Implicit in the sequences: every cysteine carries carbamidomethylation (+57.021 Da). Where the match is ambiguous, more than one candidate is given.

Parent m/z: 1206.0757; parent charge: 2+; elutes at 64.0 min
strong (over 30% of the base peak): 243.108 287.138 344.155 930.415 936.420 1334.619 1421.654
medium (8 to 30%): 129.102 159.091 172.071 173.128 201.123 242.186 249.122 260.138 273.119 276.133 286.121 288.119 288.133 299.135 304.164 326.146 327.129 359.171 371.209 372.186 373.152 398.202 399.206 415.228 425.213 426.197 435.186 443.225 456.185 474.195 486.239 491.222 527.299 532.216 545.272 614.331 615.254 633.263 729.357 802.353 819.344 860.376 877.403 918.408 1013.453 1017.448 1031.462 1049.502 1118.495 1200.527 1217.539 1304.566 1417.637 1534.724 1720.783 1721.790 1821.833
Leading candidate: VTNGAFTGEISPGMIKDCGATWV - 0.99
Modifications: only the fixed ones
Calculated mass: 2410.1297 Da
Matched intensity: 54%
Backbone bonds with an ion: 11 of 22
Protein: Triosephosphate isomerase (TPI1, P60174)
Taxon: Homo sapiens
Observed mass: 2410.137 Da
Residues the ladder does not order: V1-T2, N3-G4, G8-E9, P12-M14, K16-T21, W22-V23
Peak assignments:
m/z 159.09: imm(W)
m/z 173.13: a2
m/z 201.12: b2
m/z 243.11: internal NGA
m/z 273.12: internal TNG
m/z 276.13: internal GAF
m/z 286.12: internal PGM
m/z 288.12: internal TGE
m/z 304.16: y2
m/z 344.16: internal TNGA
m/z 359.17: internal ATW
m/z 372.19: b4
m/z 373.15: internal SPGM
m/z 399.21: internal PGMI
m/z 415.23: a5
m/z 425.21: b5-H2O
m/z 426.20: b5-NH3
m/z 435.19: internal FTGE
m/z 443.23: b5
m/z 527.30: internal PGMIK
m/z 860.38: b9-NH3
m/z 877.40: b9
m/z 918.41: y8-H2O
m/z 936.42: y8
m/z 1049.50: y9
m/z 1334.62: y12
m/z 1421.65: y13
m/z 1534.72: y14
m/z 1720.78: y16
m/z 1721.79: y16 isotope
m/z 1821.83: y17

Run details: The analysed material came from Homo sapiens. Peptide fragmentation: HCD.